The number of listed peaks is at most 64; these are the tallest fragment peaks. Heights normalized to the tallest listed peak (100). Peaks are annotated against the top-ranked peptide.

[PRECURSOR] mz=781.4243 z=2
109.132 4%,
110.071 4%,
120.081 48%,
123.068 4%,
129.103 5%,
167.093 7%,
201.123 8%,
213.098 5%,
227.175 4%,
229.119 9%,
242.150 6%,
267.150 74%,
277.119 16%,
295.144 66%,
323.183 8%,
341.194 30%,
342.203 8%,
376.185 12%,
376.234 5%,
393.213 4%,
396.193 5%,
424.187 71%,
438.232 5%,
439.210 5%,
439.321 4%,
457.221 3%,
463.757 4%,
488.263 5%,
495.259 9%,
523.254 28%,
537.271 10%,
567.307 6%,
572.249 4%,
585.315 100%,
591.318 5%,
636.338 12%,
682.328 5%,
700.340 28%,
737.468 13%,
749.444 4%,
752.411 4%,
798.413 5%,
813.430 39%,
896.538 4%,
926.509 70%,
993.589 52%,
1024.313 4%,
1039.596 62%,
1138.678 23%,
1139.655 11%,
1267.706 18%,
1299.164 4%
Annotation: 341.19 [y2 +H[Carbamidomethyl]K]; 488.26 [y3 +F]; 585.32 [y4 +P]; 700.34 [y5 +D]; 813.43 [y6 +I]; 926.51 [y7 +L]; 463.76 [y7^2]; 1039.60 [y8 +I]; 1138.68 [y9 +V]; 1267.71 [y10 +E]; 295.14 [b2 +FF]; 424.19 [b3 +E]; 523.25 [b4 +V]; 636.34 [b5 +I]; 129.10 [y1-H2O]; 323.18 [y2-H2O]; 567.31 [y4-H2O]; 682.33 [y5-H2O]; 267.15 [a2]; 396.19 [a3]; 495.26 [a4]; 201.12 [int(EV-CO)]; 227.18 [int(IL)]; 229.12 [int(EV)]; 277.12 [int(FE)]; 342.20 [int(EVI)]; 376.19 [int(FEV)]; 439.21 [int(PFH[Carbamidomethyl])]; 110.07 [immonium H]; 120.08 [immonium F]
Top candidate: FFEVILIDPFH[Carbamidomethyl]K
Confidence: 0.75
Neutral mass: 1560.834 Da

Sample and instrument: The sample analysed here came from Homo sapiens. Sample details: material: cells; extract: anti-Flag immunoprecipitation. The digestion used trypsin. Acquired on Q Exactive HF with HCD.